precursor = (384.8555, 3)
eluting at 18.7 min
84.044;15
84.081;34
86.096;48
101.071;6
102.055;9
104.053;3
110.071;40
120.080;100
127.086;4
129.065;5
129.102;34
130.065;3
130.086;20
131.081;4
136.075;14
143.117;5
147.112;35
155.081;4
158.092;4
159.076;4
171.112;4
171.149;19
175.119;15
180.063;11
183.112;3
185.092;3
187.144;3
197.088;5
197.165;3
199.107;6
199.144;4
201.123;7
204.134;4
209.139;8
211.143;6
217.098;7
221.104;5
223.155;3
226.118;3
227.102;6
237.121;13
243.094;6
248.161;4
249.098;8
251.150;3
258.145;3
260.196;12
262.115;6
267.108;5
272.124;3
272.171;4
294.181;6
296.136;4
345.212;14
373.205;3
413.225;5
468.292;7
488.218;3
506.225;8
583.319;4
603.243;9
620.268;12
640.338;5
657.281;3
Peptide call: VEDPEEGHLK, 0.65 or GTFAENSDALK, 0.05
More than one peptide fits the precursor and some of the fragments.
Interpreted peaks (best match): 147.112 y1, 260.196 y2, 583.319 y5, 129.102 y1-H2O, 130.086 y1-NH3, 201.123 a2, 84.044 imm E-H2O, 84.081 imm K-NH3, 86.096 imm L/I, 102.055 imm E, 110.071 imm H

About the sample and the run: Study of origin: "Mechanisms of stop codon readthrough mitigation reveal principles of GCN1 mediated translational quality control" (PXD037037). The study covers Caenorhabditis elegans and Homo sapiens. Digest: trypsin. Fragmentation: HCD; instrument: Q Exactive HF.